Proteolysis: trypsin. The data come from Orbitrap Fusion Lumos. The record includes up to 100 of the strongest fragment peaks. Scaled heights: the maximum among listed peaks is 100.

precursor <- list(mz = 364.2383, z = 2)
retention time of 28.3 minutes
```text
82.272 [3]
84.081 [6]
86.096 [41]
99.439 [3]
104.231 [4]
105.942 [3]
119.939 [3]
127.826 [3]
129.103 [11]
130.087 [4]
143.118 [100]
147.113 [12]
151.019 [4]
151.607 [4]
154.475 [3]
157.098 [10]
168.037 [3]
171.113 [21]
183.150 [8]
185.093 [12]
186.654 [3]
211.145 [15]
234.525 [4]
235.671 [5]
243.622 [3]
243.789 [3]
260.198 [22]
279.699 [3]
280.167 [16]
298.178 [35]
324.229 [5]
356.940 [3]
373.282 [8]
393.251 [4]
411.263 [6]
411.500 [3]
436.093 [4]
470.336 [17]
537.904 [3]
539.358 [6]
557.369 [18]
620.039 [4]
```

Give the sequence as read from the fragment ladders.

Neutral mass 726.462 Da (precursor m/z 364.2383, 2+).

Take water plus a proton (19.018) as the start and read the y series from the C-terminus:
y1 147.113: +128.095 = K
y2 260.198: +113.085 = L/I
y3 373.282: +113.084 = L/I
y4 470.336: +97.054 = P
y5 557.369: +87.033 = S
The whole peptide (MH+) lies 170.10 above the last y ion, matching a gap that fits A + V, or G + L/I (order open)

Sequence with mass gaps: <170.10>SPLLK. L = Leu or Ile.

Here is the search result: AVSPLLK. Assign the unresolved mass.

AV weighs 170.106, for the gap of 170.10.
The peptide's calculated mass is 726.464 Da.

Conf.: 0.95
Annotated peaks:
  84.081 immonium K-17
  86.096 immonium L/I
  129.103 y1-18
  130.087 y1-17
  143.118 a2
  147.113 y1
  157.098 internal SP-28
  171.113 b2
  183.150 internal PL-28
  185.093 internal SP
  211.145 internal PL
  235.671 y4^2+
  260.198 y2
  280.167 internal SPL-18
  298.178 internal SPL
  324.229 internal PLL
  373.282 y3
  411.263 internal SPLL
  470.336 y4
  539.358 y5-18
  557.369 y5